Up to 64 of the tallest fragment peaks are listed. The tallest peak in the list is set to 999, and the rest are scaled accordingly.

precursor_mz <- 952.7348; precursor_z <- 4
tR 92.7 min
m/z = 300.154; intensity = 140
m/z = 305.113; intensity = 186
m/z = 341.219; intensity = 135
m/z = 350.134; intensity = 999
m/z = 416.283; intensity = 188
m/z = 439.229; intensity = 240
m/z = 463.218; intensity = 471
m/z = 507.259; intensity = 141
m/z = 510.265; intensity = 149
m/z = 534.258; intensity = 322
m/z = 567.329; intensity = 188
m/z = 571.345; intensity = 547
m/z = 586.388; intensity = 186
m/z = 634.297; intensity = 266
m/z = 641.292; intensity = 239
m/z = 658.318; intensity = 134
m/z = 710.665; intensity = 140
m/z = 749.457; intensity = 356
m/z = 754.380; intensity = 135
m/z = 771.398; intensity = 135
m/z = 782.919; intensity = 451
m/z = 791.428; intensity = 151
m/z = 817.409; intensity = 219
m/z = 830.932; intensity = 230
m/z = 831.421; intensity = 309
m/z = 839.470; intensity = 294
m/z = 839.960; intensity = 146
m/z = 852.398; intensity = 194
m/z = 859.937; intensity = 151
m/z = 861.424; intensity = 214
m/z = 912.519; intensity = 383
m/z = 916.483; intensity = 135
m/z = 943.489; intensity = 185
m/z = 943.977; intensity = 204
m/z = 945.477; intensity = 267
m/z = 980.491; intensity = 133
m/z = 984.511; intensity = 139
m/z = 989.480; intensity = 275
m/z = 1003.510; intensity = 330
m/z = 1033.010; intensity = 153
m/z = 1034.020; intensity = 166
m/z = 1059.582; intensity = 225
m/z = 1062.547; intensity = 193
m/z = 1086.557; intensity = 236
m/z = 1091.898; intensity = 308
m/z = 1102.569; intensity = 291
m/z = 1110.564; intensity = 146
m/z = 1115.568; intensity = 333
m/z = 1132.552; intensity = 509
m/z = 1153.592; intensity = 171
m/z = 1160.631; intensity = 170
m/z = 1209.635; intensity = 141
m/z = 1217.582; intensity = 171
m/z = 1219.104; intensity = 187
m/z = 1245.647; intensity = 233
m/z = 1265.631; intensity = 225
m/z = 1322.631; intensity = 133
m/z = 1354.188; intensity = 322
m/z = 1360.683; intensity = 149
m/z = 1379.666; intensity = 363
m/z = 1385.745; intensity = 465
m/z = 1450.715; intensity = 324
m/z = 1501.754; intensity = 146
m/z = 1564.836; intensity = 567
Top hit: DAYLAPNNLKPVVAEFYGSKEDPQTFYYAVAVVK via the M+1 peak (confidence 30%); alternatively DAYLAPN(deam)NLKPVVAEFYGSKEDPQTFYYAVAVVK (confidence 30%); alternatively DAYLAPNN(deam)LKPVVAEFYGSKEDPQTFYYAVAVVK (confidence 25%)
Source protein: Serotransferrin (TF, P02787) | Taxon: Homo sapiens | Observed mass: 3806.910 Da (M+1 peak)
What each peak is, assuming the first: 300.154 internal-VAE, 341.219 internal-AVAV, 350.134 b3, 416.283 y4, 439.229 internal-PNNL, 463.218 b4, 534.258 b5, 586.388 y6, 749.457 y7, 912.519 y8, 1033.010 y18^2+, 1059.582 y9, 1091.898 y29^3+, 1115.568 y30^3+, 1160.631 y10, 1354.188 y24^2+, 1385.745 y12

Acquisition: organism=Homo sapiens. The sample: material: lung tissue; clinical group: lung adenocarcinoma tumor; method: nanoLC-MS/MS, Q Exactive Plus, data-dependent, label-free. The method of fragmentation was HCD.